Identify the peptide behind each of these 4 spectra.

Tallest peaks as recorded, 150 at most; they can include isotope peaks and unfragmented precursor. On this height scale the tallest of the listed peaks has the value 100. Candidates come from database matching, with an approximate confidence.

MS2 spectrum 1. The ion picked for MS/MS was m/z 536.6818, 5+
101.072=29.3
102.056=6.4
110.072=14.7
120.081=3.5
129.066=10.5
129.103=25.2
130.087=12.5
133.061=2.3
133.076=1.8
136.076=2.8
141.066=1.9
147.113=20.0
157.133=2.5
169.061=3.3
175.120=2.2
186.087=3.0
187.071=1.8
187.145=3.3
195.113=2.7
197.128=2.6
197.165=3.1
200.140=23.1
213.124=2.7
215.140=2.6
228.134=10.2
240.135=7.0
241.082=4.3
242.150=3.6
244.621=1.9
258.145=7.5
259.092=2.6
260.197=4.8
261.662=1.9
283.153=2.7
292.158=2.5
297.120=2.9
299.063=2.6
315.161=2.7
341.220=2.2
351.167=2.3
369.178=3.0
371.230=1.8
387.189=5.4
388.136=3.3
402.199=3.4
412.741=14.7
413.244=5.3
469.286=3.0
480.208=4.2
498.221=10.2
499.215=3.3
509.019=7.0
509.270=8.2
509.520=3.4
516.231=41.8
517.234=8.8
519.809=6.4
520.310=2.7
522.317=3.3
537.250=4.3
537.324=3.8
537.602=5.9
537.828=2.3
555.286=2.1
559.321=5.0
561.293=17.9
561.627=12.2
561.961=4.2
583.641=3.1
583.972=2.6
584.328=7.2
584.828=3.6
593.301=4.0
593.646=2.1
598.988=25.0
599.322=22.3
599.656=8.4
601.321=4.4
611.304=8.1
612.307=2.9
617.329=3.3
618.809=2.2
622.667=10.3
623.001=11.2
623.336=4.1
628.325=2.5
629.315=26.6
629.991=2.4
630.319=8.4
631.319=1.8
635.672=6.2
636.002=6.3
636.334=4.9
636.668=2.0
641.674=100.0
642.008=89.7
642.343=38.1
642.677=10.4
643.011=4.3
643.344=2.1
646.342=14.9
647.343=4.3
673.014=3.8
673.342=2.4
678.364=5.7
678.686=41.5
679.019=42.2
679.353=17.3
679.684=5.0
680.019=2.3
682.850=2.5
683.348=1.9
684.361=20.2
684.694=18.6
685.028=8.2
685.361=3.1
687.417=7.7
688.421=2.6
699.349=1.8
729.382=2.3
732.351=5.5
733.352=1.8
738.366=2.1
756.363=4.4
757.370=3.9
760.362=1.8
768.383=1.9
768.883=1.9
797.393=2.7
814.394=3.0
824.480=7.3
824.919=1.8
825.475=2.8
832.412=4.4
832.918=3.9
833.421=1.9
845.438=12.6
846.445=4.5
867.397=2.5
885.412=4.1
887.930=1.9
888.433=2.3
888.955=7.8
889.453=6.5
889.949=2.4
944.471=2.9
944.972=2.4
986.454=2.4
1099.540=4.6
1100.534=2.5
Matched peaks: y1 +K at 147.113, y2 +L at 260.197, y5 +NNA at 559.321, y6 +K at 687.417, y7 +H at 824.480, y7++ at 412.741, y8++ +L at 469.286, y9++ +T at 519.809, y10++ +E at 584.328, y15+++ at 561.293, y16+++ +L at 598.988, y17+++ +A at 622.667, y18+++ +G at 641.674, y19+++ +Q at 684.361, b2 +KE at 258.145, b3 +E at 387.189, b4 +E at 516.231, b5 +L at 629.315, b5++ at 315.161, b7 +QG at 814.394, y1-H2O at 129.103, y1-NH3 at 130.087, b2-H2O at 240.135, b3-H2O at 369.178, b4-H2O at 498.221, b5-H2O at 611.304, a5 at 601.321, internal GA at 129.066, internal QG at 186.087, internal TL-CO at 187.145, internal TL-H2O at 197.128, internal TL at 215.140, internal EE-H2O at 241.082, internal LQ at 242.150, internal EE at 259.092, internal EEE at 388.136, imm Q at 101.072, imm E at 102.056, imm H at 110.072, y7++ 13C at 413.244, b4 13C at 517.234, y9++ 13C at 520.310, y15+++ 13C at 561.627, y15+++ 13C2 at 561.961, y10++ 13C at 584.828, y16+++ 13C at 599.322, y16+++ 13C2 at 599.656, b5-H2O 13C at 612.307, y17+++ 13C at 623.001, y17+++ 13C2 at 623.336, b5 13C at 630.319, b5 13C2 at 631.319, y18+++ 13C at 642.008, y18+++ 13C2 at 642.343, y18+++ 13C3 at 642.677, y19+++ 13C at 684.694, y19+++ 13C2 at 685.028, y19+++ 13C3 at 685.361, y6 13C at 688.421
Candidate: KEEELQGALARGDDETLHKNNALK
Reliability: 0.98

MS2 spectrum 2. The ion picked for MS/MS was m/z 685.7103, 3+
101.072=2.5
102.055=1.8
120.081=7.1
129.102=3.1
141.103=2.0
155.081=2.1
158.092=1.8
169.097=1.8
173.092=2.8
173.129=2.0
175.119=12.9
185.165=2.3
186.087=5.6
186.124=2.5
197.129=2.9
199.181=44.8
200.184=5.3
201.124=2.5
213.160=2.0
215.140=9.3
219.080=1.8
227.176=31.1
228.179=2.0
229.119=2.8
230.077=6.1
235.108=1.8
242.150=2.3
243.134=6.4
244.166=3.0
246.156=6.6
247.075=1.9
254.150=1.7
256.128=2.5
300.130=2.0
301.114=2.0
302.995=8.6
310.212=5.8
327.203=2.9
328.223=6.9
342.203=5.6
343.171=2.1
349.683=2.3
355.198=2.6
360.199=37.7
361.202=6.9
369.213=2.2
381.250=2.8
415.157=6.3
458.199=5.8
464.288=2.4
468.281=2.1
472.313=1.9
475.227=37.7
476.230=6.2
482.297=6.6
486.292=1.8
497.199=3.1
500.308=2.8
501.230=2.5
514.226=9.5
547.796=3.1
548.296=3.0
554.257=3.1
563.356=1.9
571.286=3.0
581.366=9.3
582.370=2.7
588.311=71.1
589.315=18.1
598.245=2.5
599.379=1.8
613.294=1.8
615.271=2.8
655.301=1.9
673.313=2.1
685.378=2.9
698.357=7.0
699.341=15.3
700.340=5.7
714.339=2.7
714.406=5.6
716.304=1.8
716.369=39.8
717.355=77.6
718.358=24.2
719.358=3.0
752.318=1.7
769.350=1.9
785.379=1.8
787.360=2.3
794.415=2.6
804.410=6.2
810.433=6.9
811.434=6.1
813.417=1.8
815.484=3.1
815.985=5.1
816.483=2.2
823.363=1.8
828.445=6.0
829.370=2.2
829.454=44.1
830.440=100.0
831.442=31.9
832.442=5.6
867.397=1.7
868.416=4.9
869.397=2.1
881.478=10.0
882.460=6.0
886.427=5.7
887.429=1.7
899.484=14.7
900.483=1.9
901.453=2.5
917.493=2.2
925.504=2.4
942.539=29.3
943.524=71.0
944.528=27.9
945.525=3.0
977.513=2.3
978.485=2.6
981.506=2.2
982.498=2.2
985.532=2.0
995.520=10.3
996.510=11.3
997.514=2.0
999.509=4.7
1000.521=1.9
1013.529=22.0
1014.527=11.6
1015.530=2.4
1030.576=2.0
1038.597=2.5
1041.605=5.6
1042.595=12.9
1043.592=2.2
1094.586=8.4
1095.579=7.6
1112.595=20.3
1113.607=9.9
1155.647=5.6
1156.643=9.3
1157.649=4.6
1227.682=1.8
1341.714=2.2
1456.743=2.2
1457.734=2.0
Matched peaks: y1 +R at 175.119, y2 +A at 246.156, y3 +N at 360.199, y4 +D at 475.227, y5 +I at 588.311, y6 +Q[+0.9840] at 717.355, y7 +L at 830.440, y8 +L at 943.524, y9 +V at 1042.595, y10 +N at 1156.643, y11 +A at 1227.682, y12 +N at 1341.714, y13 +D at 1456.743, b2 +IL at 227.176, b3 +T at 328.223, b5 +AT at 500.308, b6 +V at 599.379, b7 +D at 714.406, b8 +N at 828.445, b9 +A at 899.484, b10 +N at 1013.529, b11 +V at 1112.595, y1-NH3 at 158.092, y3-NH3 at 343.171, y4-NH3 at 458.199, y5-NH3 at 571.286, y6-H2O at 699.341, y7-NH3 at 813.417, y8-H2O at 925.504, b3-H2O at 310.212, b4-H2O at 381.250, b5-H2O at 482.297, b6-H2O at 581.366, b8-H2O at 810.433, b9-H2O at 881.478, b9-NH3 at 882.460, b10-H2O at 995.520, b10-NH3 at 996.510, b11-H2O at 1094.586, a2 at 199.181, a5 at 472.313, a10 at 985.532, internal TA-H2O at 155.081, internal TA at 173.092, internal TV-CO at 173.129, internal VL-CO at 185.165, internal NA at 186.087, internal LT-H2O at 197.129, internal TV at 201.124, internal VL at 213.160, internal LT at 215.140, internal ID at 229.119, internal DN at 230.077, internal LQ[+0.9840] at 243.134, internal NAN at 300.130, internal DNA at 301.114, internal NVL at 327.203, internal DNAN at 415.157, a2 13C at 200.184, b2 13C at 228.179, y3 13C at 361.202, y4 13C at 476.230, b6-H2O 13C at 582.370, y5 13C at 589.315, y6-H2O 13C at 700.340, y6 13C at 718.358, y6 13C2 at 719.358, b8-H2O 13C at 811.434, y7 13C at 831.442, y7 13C2 at 832.442, b9 13C at 900.483, y8 13C at 944.528, y8 13C2 at 945.525, b10-NH3 13C at 997.514, b10 13C at 1014.527, b10 13C2 at 1015.530, y9 13C at 1043.592, b11 13C at 1113.607, y10 13C at 1157.649, y13 13C at 1457.734
Candidate: ILTATVDNANVLLQ[+0.9840]IDNAR
Reliability: 0.95

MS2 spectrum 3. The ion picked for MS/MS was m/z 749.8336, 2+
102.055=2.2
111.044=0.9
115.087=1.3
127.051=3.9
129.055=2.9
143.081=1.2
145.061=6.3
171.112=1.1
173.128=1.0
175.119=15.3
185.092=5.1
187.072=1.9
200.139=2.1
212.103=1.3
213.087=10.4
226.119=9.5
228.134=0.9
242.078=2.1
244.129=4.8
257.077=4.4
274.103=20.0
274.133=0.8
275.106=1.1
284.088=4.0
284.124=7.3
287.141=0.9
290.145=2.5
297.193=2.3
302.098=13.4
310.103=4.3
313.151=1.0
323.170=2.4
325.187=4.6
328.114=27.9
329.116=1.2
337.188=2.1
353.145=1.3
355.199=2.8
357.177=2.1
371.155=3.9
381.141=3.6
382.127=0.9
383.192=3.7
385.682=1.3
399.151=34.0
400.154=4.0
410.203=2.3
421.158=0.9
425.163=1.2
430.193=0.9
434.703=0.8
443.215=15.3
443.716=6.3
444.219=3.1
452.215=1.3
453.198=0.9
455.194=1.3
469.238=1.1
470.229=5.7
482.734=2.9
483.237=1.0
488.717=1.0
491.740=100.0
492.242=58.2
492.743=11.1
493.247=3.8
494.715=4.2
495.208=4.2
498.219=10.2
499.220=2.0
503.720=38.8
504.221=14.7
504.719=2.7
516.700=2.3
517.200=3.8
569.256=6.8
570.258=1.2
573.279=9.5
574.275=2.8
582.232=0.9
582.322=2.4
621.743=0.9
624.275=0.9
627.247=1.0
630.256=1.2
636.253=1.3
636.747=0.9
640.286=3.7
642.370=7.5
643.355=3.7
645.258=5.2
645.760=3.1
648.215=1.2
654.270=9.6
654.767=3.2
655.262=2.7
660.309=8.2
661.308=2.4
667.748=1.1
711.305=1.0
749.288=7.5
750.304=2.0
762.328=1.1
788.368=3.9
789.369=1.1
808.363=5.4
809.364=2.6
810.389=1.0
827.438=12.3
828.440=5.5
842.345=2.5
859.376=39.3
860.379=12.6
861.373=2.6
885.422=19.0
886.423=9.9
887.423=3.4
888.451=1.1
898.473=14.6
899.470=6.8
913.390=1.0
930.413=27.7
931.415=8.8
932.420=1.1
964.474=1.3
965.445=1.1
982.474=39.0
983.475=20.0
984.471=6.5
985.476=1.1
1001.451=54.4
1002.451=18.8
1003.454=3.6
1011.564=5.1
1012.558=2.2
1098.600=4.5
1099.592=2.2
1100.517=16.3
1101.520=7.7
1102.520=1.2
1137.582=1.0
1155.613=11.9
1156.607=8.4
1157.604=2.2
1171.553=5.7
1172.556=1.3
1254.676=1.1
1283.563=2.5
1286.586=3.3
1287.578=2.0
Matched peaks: y1 +R at 175.119, y5 at 762.328, y6 +P at 859.376, y6++ at 430.193, y7 +A at 930.413, y8 +A at 1001.451, y9 +V at 1100.517, y10 +A at 1171.553, y11 +D at 1286.586, b2 +N[+0.9840]P at 213.087, b3 +D at 328.114, b4 +A at 399.151, b5 +V at 498.219, b6 +A at 569.256, y4-NH3 at 582.232, y6-NH3 at 842.345, y7-NH3 at 913.390, b3-H2O at 310.103, b4-H2O at 381.141, b4-NH3 at 382.127, a2 at 185.092, a4 at 371.155, internal PDA at 284.124, internal DAVA at 357.177, internal PDAV at 383.192, b3 13C at 329.116, b4 13C at 400.154, b5 13C at 499.220, b6 13C at 570.258, y6 13C at 860.379, y7 13C at 931.415, y7 13C2 at 932.420, y8 13C at 1002.451, y8 13C2 at 1003.454, y9 13C at 1101.520, y9 13C2 at 1102.520, y10 13C at 1172.556, y11 13C at 1287.578
Candidate: N[+0.9840]PDAVAAPYC[+57.0215]YTR
Reliability: 0.99

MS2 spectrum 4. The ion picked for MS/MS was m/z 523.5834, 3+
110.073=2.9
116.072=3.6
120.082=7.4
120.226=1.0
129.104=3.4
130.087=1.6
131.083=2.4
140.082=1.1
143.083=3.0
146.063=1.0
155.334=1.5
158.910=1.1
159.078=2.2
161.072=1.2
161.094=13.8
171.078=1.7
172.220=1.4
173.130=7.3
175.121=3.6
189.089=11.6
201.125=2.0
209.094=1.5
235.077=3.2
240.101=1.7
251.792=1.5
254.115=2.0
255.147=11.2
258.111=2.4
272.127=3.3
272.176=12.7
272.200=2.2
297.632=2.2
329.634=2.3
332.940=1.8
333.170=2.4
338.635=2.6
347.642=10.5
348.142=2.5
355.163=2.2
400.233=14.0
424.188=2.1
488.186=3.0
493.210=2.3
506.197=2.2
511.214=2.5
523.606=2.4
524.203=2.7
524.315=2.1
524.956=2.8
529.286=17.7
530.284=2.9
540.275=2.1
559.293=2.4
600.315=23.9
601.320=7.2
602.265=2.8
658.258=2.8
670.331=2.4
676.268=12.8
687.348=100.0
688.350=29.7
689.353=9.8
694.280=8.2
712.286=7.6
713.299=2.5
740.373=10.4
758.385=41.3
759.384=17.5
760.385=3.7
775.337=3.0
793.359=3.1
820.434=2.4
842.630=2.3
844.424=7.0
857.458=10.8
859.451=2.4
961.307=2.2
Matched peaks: y1 +R at 175.121, y2 +P at 272.176, y3 +Q at 400.233, y5 +AE at 600.315, y6 +S at 687.348, y7 +A at 758.385, y8 +V at 857.458, b2 +TS at 189.089, b7 at 712.286, y2-NH3 at 255.147, y6-NH3 at 670.331, y7-H2O at 740.373, b2-H2O at 171.078, b3-H2O at 272.127, b7-H2O at 694.280, a2 at 161.094, internal AS-CO at 131.083, internal AS at 159.078, internal SM[+15.9949] at 235.077, internal EQ-H2O at 240.101, internal EQ at 258.111, internal EQP at 355.163, y5 13C at 601.320, y6 13C at 688.350, y6 13C2 at 689.353, y7 13C at 759.384, y7 13C2 at 760.385
Candidate: TSTTSSM[+15.9949]VASAEQPR
Reliability: 0.99

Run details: The sample under study is from Homo sapiens. Protease for the digest: trypsin. MS/MS fragmentation: HCD.